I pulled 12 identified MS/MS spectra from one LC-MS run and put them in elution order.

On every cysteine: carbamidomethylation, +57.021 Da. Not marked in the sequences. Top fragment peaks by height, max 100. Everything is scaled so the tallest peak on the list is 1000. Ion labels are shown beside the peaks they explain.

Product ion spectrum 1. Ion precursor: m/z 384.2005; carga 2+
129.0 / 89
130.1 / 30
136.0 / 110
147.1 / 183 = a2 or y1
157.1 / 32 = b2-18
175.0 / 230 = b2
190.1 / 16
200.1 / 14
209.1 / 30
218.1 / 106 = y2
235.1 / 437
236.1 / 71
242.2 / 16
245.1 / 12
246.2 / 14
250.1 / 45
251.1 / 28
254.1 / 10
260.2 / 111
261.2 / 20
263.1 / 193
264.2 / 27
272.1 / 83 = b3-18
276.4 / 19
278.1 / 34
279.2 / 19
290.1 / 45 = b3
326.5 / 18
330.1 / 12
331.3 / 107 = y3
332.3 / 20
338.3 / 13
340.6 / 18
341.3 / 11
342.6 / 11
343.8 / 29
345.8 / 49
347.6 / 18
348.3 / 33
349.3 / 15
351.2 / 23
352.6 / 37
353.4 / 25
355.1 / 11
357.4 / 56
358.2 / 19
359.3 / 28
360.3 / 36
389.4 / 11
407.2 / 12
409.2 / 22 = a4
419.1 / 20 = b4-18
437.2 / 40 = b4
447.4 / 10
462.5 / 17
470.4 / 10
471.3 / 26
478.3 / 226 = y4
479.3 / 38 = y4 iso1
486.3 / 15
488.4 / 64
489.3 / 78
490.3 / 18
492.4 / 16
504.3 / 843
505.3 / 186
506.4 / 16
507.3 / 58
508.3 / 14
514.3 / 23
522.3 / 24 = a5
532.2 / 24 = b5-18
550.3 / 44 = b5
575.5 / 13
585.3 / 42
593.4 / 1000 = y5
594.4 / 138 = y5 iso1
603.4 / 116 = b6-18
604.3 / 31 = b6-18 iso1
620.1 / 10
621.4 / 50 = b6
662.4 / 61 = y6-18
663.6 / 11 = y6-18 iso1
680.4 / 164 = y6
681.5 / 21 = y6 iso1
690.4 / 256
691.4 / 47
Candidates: {"SSDFIAK": "99%"}

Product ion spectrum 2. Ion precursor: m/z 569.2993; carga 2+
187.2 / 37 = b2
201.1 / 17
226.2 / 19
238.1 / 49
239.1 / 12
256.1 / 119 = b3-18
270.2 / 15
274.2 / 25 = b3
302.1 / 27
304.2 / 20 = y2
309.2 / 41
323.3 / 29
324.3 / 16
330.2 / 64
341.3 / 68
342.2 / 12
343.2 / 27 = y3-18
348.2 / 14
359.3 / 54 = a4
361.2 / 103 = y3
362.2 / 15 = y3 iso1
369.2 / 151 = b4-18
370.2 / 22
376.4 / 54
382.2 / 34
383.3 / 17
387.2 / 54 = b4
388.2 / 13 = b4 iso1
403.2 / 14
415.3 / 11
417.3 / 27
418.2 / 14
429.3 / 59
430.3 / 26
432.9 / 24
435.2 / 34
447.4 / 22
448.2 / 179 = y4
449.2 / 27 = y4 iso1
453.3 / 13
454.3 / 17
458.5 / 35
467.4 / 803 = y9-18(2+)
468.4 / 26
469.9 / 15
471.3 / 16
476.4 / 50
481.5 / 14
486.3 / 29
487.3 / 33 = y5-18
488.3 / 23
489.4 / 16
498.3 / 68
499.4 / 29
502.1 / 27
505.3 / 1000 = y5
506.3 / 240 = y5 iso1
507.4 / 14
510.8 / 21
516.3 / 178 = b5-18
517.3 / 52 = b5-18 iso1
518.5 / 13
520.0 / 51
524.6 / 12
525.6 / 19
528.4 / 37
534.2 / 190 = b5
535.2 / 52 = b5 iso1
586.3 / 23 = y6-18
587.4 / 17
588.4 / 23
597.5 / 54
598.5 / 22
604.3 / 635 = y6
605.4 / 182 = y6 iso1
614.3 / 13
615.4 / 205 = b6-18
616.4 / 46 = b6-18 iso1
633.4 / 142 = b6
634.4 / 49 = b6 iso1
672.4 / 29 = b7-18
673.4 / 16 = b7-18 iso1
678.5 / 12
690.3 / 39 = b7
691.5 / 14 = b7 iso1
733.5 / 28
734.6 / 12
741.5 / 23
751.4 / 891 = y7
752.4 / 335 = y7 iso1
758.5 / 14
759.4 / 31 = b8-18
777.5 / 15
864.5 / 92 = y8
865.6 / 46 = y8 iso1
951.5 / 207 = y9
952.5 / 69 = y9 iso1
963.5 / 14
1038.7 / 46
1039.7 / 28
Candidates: {"VSSIFVGSGER": "99%"}

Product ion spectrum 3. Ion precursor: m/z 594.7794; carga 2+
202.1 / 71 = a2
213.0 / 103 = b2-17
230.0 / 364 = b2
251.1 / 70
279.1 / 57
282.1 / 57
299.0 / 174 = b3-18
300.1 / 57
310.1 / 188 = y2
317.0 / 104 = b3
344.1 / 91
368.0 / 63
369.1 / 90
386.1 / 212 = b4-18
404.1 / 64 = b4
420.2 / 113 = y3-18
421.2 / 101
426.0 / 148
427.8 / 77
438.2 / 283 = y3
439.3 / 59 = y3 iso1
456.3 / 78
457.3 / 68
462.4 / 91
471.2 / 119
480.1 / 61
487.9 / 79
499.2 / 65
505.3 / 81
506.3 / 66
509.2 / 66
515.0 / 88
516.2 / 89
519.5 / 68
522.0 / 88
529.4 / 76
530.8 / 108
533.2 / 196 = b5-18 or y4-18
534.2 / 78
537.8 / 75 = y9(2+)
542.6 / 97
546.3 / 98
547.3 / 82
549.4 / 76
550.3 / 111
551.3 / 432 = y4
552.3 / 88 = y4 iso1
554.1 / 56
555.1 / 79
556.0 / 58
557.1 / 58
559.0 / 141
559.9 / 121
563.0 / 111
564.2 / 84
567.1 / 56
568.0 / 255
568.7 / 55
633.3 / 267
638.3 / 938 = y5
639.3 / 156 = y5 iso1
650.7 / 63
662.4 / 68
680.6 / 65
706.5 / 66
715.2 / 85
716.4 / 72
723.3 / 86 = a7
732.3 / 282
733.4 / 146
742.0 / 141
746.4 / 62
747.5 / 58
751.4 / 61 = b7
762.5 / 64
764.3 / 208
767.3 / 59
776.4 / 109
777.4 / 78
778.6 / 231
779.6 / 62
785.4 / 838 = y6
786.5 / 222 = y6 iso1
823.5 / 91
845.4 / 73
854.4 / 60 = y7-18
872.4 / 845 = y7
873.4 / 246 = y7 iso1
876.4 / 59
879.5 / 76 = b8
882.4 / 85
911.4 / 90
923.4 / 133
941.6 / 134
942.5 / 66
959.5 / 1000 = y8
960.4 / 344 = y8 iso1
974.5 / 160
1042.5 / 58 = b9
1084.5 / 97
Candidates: {"NDSSFSIQYK": "99%"}

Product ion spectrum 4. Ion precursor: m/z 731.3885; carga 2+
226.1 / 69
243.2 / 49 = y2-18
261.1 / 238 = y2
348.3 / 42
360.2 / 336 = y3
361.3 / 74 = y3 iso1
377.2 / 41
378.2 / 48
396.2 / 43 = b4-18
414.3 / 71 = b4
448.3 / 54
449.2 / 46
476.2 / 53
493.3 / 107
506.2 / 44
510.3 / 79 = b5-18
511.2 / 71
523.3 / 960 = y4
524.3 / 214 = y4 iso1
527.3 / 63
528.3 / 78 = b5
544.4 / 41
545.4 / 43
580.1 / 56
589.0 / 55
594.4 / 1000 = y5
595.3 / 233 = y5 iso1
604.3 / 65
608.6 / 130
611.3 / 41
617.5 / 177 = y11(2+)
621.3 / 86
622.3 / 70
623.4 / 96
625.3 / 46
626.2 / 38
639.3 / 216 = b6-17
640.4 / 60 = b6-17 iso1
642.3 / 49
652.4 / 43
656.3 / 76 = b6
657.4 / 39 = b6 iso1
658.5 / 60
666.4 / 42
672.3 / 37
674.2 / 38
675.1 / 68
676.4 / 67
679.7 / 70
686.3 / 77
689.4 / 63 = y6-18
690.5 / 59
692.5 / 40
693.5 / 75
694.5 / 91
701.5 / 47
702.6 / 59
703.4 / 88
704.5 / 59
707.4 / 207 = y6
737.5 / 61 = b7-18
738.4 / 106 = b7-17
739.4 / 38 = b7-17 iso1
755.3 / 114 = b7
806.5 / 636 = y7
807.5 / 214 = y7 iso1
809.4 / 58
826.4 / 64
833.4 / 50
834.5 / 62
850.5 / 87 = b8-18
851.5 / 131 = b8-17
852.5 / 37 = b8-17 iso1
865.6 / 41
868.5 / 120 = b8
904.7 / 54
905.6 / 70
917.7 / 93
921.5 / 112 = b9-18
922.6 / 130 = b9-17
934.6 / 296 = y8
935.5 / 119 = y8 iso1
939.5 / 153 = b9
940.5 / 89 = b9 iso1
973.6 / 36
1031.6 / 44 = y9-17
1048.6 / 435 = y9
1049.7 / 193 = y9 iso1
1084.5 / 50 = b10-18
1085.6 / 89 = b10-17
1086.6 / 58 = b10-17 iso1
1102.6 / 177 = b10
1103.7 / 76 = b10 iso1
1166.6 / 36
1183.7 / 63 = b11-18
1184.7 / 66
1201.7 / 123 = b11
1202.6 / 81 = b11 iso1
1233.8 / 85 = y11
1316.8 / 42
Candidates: {"LDGQNQVLAYVNK": "99%"}

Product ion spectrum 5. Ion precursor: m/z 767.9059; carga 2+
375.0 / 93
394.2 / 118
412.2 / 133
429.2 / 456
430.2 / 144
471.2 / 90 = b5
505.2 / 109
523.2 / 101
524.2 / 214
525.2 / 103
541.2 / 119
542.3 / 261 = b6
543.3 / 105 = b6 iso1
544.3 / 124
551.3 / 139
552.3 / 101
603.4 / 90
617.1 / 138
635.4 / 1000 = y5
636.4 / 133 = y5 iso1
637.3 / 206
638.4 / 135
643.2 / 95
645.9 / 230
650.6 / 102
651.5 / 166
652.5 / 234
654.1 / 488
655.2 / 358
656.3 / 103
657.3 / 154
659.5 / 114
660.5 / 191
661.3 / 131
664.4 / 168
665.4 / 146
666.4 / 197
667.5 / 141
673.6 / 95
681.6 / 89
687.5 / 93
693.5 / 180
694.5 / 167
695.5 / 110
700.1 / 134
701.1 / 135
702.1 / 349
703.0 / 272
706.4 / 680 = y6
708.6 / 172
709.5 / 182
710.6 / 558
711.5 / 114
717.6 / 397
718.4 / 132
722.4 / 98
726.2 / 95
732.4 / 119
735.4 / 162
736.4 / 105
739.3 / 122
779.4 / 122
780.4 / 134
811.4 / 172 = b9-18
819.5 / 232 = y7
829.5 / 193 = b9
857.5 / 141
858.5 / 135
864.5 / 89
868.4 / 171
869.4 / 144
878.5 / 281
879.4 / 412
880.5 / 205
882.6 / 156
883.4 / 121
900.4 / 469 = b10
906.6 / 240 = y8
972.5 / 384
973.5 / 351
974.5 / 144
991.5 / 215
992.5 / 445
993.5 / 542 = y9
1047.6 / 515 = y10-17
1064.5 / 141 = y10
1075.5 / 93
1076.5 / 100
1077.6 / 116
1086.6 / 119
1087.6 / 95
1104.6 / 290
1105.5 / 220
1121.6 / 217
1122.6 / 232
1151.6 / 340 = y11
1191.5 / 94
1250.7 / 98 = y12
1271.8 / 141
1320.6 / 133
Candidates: {"GNIVSASSLAPDLYK": "99%"}

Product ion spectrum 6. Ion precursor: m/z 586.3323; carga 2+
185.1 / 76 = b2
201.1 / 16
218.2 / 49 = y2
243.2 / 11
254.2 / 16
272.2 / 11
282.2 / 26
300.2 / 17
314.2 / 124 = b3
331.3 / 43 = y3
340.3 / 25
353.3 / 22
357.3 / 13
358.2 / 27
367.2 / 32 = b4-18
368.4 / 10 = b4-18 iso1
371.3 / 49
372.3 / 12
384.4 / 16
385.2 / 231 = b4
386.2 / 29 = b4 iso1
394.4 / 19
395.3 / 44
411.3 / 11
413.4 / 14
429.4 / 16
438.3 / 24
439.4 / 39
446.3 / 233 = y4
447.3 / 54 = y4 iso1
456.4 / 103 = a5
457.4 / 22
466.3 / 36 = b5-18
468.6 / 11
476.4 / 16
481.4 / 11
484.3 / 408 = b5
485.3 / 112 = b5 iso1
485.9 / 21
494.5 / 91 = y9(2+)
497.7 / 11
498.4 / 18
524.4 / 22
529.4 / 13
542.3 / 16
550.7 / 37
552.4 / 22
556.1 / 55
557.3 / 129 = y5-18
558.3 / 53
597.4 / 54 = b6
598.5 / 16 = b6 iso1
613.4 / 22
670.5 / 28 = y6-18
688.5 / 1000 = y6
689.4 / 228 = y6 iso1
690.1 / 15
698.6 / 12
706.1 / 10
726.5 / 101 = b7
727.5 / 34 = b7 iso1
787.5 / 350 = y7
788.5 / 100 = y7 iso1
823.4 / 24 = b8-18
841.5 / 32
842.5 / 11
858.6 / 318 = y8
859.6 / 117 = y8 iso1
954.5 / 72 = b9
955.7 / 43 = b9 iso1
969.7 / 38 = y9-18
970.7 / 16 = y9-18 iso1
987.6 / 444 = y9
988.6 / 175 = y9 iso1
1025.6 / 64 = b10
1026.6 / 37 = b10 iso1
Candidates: {"AIEAVLEDLAK": "99%"}

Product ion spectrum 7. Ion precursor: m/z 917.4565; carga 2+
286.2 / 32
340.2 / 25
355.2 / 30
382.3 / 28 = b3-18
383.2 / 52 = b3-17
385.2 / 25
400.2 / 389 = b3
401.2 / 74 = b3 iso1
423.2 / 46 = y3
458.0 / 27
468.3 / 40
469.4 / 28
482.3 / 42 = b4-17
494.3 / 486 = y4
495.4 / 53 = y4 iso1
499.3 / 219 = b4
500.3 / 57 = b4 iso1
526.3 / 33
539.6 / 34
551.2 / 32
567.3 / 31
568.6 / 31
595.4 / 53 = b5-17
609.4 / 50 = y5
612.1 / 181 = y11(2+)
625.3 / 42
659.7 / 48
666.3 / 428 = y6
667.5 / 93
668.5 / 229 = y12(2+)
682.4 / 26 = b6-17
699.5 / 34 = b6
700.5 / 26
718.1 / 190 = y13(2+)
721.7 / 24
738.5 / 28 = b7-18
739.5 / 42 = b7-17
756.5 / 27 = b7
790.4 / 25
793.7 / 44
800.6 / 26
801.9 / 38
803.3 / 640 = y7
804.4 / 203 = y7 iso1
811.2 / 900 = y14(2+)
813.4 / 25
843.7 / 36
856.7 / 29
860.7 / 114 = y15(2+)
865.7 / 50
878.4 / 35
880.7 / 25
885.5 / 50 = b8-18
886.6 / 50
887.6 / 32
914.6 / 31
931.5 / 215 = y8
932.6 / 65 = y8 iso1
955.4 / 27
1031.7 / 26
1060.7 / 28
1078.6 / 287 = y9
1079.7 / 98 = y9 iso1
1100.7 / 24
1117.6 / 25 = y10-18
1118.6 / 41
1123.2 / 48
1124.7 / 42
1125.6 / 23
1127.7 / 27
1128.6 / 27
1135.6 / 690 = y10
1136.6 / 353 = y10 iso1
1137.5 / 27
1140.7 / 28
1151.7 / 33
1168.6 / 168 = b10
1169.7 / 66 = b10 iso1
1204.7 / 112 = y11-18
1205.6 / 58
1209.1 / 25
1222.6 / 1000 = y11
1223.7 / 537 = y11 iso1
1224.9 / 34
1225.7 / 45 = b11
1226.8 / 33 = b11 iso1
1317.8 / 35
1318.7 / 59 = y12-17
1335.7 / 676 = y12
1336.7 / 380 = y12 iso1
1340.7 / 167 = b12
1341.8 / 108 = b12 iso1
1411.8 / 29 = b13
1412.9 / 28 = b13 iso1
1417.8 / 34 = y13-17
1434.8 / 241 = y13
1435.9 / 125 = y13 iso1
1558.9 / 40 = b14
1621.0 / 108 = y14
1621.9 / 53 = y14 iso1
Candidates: {"NVWVLSGFQHGDAFTR": "99%"}

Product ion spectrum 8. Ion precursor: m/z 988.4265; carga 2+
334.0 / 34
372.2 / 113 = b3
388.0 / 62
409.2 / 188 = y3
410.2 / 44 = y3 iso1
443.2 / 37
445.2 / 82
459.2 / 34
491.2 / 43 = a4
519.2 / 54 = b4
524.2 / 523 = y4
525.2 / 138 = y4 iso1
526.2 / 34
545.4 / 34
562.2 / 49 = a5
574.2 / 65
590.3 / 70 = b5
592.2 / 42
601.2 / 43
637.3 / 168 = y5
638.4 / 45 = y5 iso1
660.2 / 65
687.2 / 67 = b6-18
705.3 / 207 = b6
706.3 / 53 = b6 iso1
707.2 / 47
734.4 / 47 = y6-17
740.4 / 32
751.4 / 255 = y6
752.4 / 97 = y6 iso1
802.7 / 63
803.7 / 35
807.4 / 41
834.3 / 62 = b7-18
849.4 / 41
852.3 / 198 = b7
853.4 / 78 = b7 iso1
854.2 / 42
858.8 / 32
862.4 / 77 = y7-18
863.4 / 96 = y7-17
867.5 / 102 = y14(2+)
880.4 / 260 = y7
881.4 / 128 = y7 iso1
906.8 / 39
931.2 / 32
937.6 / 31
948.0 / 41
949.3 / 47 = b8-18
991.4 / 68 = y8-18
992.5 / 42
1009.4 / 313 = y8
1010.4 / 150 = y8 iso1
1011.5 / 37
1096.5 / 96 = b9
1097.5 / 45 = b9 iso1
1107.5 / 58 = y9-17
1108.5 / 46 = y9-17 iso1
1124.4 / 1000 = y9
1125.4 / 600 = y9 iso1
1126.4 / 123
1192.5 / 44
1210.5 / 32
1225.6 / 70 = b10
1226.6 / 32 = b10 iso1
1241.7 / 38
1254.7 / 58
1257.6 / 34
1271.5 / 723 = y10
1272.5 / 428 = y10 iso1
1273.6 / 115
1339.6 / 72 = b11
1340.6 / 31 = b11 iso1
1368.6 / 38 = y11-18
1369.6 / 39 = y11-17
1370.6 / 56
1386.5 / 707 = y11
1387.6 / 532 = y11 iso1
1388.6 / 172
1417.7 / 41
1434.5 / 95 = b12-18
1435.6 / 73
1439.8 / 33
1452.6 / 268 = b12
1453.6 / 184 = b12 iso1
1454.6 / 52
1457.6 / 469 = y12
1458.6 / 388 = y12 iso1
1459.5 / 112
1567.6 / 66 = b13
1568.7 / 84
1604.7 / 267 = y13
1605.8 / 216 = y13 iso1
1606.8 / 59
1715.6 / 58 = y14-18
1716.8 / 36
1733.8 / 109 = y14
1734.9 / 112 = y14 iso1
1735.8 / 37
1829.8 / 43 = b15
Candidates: {"LEEFADFDEENIDFDK": "99%"}

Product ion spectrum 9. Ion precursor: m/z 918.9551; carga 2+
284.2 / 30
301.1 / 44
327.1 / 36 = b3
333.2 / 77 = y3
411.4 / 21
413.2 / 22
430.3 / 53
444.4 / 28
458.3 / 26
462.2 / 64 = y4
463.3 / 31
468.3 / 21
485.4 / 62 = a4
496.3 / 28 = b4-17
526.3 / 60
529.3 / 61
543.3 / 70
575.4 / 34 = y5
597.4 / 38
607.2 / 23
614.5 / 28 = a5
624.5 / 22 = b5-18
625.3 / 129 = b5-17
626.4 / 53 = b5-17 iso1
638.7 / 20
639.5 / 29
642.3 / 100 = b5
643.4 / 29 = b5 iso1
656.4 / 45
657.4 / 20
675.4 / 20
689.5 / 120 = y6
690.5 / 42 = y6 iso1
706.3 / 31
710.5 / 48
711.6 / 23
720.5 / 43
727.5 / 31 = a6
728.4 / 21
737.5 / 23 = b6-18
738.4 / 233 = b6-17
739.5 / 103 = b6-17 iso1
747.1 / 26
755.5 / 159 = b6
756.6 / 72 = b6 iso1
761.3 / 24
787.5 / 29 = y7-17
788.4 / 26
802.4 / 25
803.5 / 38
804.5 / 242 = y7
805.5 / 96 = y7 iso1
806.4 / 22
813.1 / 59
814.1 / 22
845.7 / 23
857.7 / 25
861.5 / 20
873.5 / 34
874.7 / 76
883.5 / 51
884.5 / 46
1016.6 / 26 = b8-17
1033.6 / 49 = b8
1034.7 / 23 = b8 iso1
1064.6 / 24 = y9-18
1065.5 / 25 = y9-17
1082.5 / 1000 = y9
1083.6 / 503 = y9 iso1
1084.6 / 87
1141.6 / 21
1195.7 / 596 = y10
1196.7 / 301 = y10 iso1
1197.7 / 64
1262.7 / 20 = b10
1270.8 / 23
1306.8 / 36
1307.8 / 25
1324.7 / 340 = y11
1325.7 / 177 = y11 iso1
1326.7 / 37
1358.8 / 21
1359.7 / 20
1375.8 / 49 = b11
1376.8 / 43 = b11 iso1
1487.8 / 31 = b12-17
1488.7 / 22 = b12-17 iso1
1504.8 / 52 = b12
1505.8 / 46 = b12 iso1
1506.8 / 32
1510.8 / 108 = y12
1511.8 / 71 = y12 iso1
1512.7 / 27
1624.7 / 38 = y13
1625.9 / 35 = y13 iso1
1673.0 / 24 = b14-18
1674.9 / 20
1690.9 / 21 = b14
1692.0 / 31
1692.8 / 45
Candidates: {"VLNWELYDDNLESVK": "99%"}

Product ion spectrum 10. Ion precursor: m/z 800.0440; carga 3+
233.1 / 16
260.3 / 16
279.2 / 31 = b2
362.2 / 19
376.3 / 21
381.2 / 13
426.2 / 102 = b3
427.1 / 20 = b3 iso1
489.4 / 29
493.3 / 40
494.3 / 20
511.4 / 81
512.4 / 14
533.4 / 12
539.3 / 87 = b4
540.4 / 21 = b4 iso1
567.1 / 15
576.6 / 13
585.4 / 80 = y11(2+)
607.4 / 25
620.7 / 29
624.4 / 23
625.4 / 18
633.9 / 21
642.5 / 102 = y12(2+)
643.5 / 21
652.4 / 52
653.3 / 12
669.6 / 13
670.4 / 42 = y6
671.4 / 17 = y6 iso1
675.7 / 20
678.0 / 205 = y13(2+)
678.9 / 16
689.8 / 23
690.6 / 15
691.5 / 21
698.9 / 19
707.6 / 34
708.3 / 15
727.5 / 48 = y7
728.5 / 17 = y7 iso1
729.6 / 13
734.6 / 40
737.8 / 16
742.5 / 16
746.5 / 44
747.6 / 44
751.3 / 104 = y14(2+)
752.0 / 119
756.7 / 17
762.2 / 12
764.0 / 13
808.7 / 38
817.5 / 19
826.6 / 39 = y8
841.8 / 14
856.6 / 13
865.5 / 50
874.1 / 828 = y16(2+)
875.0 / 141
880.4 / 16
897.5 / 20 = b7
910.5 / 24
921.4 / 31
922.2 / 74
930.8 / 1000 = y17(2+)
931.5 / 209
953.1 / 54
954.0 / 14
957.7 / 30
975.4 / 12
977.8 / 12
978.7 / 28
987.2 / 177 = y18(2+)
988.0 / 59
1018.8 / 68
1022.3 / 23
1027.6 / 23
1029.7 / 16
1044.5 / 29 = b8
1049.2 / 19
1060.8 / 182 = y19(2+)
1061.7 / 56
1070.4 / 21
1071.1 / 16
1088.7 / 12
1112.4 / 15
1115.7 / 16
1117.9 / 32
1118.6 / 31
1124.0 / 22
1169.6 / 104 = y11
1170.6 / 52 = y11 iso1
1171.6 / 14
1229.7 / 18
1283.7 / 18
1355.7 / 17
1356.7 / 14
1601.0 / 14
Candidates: {"YDFIIMNFANPDMVGHTGDLK": "99%"}

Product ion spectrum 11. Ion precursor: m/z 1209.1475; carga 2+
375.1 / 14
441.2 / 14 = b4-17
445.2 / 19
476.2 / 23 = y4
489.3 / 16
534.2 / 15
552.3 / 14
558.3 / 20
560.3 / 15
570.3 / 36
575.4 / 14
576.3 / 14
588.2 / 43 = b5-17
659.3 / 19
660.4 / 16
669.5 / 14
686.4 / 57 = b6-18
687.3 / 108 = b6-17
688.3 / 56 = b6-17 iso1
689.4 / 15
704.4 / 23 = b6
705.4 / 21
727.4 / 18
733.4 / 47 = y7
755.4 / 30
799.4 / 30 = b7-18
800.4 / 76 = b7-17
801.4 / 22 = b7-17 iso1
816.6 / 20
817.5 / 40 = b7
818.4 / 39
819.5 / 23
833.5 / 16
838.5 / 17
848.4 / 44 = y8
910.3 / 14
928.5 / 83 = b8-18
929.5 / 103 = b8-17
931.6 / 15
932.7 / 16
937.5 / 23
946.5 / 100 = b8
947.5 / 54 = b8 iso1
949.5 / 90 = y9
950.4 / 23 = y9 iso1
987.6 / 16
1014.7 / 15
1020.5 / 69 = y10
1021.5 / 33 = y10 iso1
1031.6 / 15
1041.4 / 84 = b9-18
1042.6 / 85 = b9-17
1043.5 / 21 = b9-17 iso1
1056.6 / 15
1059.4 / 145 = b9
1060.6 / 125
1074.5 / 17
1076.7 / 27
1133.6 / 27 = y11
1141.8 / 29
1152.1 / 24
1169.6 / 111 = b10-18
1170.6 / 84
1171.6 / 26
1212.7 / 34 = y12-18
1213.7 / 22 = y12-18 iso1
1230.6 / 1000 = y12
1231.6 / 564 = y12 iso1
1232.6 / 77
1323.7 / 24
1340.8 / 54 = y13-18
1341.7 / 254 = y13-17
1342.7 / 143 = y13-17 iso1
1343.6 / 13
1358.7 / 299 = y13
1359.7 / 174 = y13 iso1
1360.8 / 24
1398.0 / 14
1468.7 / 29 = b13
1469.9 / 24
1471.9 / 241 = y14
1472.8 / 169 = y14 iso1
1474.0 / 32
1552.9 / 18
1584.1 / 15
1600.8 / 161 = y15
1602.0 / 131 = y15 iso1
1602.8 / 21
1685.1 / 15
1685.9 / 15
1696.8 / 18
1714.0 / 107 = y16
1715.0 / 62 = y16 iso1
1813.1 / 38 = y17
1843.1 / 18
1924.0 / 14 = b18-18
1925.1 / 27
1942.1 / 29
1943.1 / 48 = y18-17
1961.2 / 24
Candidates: {"QLSEFVLELQPLATDSAVTVEK": "99%"}

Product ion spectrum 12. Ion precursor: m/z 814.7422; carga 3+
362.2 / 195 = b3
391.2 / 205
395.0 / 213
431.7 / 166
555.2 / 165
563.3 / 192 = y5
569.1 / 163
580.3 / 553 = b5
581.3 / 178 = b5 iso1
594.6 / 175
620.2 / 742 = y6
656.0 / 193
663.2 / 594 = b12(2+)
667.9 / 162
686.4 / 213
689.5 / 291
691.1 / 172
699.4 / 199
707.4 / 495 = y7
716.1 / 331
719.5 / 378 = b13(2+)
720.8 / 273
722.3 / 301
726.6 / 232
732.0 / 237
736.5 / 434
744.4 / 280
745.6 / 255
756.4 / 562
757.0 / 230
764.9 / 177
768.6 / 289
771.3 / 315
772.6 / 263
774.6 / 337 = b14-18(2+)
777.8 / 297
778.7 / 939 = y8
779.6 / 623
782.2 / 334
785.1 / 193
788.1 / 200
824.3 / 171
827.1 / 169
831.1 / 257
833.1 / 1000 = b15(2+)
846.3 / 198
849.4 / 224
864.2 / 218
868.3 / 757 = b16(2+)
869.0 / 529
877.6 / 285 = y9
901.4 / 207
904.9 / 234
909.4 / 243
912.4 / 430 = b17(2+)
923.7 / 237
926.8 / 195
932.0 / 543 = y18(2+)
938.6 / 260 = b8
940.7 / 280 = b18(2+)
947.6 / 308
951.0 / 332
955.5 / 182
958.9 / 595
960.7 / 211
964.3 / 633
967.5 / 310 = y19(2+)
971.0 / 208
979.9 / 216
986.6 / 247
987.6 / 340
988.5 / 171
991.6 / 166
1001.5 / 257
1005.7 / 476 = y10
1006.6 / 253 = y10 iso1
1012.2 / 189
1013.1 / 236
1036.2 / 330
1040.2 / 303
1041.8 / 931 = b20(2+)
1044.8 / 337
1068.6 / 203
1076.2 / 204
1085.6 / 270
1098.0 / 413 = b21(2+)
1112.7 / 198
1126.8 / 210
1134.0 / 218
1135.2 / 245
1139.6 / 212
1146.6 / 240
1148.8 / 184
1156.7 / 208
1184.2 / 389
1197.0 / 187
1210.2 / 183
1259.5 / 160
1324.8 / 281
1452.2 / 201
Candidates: {"M[Oxidation]LTFAPNFGEEALQVASGMALTK": "99%"}

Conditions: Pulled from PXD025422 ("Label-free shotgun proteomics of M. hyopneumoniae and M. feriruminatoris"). Species listed for the study: Mesomycoplasma hyopneumoniae 232 and Mycoplasma feriruminatoris. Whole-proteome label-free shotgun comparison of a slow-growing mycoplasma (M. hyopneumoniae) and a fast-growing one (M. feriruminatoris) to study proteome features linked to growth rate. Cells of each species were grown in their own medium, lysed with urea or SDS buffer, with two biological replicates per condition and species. Conditions of this sample: strain: 232; material: cells; medium: Hayflick medium without glucose with 0.5% sodium pyruvate; time: 48 h growth. Protein digestion was performed with trypsin. Recorded with CID fragmentation (instrument: LTQ Orbitrap Velos). Fragment tolerance: 0.5 m/z.